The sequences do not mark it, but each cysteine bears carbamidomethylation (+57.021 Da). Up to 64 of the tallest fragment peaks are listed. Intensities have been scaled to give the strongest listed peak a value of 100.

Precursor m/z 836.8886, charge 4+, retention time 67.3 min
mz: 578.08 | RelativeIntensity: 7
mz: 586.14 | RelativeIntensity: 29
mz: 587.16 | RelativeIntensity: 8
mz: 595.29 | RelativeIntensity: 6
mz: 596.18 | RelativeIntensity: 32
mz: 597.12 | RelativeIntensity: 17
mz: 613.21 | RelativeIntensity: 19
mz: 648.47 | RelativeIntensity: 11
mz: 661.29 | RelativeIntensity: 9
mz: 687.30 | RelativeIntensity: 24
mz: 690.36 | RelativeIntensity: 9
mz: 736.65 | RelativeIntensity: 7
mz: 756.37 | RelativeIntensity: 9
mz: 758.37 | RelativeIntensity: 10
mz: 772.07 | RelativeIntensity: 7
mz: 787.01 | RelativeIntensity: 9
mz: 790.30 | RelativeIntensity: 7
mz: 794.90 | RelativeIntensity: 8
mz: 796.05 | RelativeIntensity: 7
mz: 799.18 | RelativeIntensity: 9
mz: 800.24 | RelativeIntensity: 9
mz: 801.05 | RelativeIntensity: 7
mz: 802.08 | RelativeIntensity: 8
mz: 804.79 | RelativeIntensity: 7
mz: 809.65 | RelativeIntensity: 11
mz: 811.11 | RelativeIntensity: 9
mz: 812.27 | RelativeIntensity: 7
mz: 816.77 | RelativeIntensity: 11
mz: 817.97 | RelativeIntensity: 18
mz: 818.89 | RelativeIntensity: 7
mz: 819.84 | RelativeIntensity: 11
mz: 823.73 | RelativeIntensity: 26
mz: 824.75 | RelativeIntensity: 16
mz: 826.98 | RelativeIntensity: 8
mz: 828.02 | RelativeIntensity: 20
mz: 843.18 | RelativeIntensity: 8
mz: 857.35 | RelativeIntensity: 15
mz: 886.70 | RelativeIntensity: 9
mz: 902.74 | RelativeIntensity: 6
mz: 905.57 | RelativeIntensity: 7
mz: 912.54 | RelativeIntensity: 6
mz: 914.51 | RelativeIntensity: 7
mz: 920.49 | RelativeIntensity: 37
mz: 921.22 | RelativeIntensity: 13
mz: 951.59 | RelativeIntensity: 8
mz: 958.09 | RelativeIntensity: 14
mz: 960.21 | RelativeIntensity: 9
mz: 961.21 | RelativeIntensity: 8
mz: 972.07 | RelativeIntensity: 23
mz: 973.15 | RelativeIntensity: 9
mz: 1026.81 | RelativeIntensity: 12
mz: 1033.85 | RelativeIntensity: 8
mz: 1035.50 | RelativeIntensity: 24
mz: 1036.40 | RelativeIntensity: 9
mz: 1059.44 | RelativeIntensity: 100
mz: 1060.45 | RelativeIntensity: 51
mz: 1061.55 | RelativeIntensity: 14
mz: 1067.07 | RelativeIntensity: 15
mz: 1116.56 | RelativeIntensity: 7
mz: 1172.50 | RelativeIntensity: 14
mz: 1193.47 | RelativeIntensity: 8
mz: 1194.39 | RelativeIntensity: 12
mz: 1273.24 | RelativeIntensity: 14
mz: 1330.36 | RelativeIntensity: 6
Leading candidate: [+42.0106]-MEAAHSKSTEECLSYFGVSETTGLTPDQVK
Confidence in the match: 0.90
Modified residues: acetylation on the N-terminus | Formula: C142H222N36O53S2 | Precursor error: +0.9 ppm | Intensity explained: 35% | Measured neutral mass: 3343.525 Da | Order not fixed by the main ion series: M1-V18, S19-E20, P26-K30
What each peak is:
mz: 578.08 | RelativeIntensity: 7 | id: ?
mz: 586.14 | RelativeIntensity: 29 | id: y5
mz: 587.16 | RelativeIntensity: 8 | id: y5 isotope
mz: 595.29 | RelativeIntensity: 6 | id: ?
mz: 596.18 | RelativeIntensity: 32 | id: ?
mz: 597.12 | RelativeIntensity: 17 | id: ?
mz: 613.21 | RelativeIntensity: 19 | id: ?
mz: 648.47 | RelativeIntensity: 11 | id: ?
mz: 661.29 | RelativeIntensity: 9 | id: ?
mz: 687.30 | RelativeIntensity: 24 | id: y6
mz: 690.36 | RelativeIntensity: 9 | id: ?
mz: 736.65 | RelativeIntensity: 7 | id: ?
mz: 756.37 | RelativeIntensity: 9 | id: ?
mz: 758.37 | RelativeIntensity: 10 | id: ?
mz: 772.07 | RelativeIntensity: 7 | id: ?
mz: 787.01 | RelativeIntensity: 9 | id: ?
mz: 790.30 | RelativeIntensity: 7 | id: ?
mz: 794.90 | RelativeIntensity: 8 | id: ?
mz: 796.05 | RelativeIntensity: 7 | id: ?
mz: 799.18 | RelativeIntensity: 9 | id: ?
mz: 800.24 | RelativeIntensity: 9 | id: ?
mz: 801.05 | RelativeIntensity: 7 | id: ?
mz: 802.08 | RelativeIntensity: 8 | id: ?
mz: 804.79 | RelativeIntensity: 7 | id: ?
mz: 809.65 | RelativeIntensity: 11 | id: ?
mz: 811.11 | RelativeIntensity: 9 | id: ?
mz: 812.27 | RelativeIntensity: 7 | id: ?
mz: 816.77 | RelativeIntensity: 11 | id: ?
mz: 817.97 | RelativeIntensity: 18 | id: ?
mz: 818.89 | RelativeIntensity: 7 | id: ?
mz: 819.84 | RelativeIntensity: 11 | id: ?
mz: 823.73 | RelativeIntensity: 26 | id: ?
mz: 824.75 | RelativeIntensity: 16 | id: ?
mz: 826.98 | RelativeIntensity: 8 | id: ?
mz: 828.02 | RelativeIntensity: 20 | id: ?
mz: 843.18 | RelativeIntensity: 8 | id: ?
mz: 857.35 | RelativeIntensity: 15 | id: y8
mz: 886.70 | RelativeIntensity: 9 | id: ?
mz: 902.74 | RelativeIntensity: 6 | id: ?
mz: 905.57 | RelativeIntensity: 7 | id: ?
mz: 912.54 | RelativeIntensity: 6 | id: ?
mz: 914.51 | RelativeIntensity: 7 | id: ?
mz: 920.49 | RelativeIntensity: 37 | id: b25+++
mz: 921.22 | RelativeIntensity: 13 | id: ?
mz: 951.59 | RelativeIntensity: 8 | id: ?
mz: 958.09 | RelativeIntensity: 14 | id: ?
mz: 960.21 | RelativeIntensity: 9 | id: ?
mz: 961.21 | RelativeIntensity: 8 | id: ?
mz: 972.07 | RelativeIntensity: 23 | id: ?
mz: 973.15 | RelativeIntensity: 9 | id: ?
mz: 1026.81 | RelativeIntensity: 12 | id: ?
mz: 1033.85 | RelativeIntensity: 8 | id: ?
mz: 1035.50 | RelativeIntensity: 24 | id: b18++
mz: 1036.40 | RelativeIntensity: 9 | id: ?
mz: 1059.44 | RelativeIntensity: 100 | id: y10
mz: 1060.45 | RelativeIntensity: 51 | id: y10 isotope
mz: 1061.55 | RelativeIntensity: 14 | id: ?
mz: 1067.07 | RelativeIntensity: 15 | id: ?
mz: 1116.56 | RelativeIntensity: 7 | id: ?
mz: 1172.50 | RelativeIntensity: 14 | id: ?
mz: 1193.47 | RelativeIntensity: 8 | id: ?
mz: 1194.39 | RelativeIntensity: 12 | id: b21++
mz: 1273.24 | RelativeIntensity: 14 | id: b23++
mz: 1330.36 | RelativeIntensity: 6 | id: ?

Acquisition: The digest was prepared with trypsin. The technique used to fragment the peptides was CID. The fragment scans are low resolution (about ±0.5 m/z).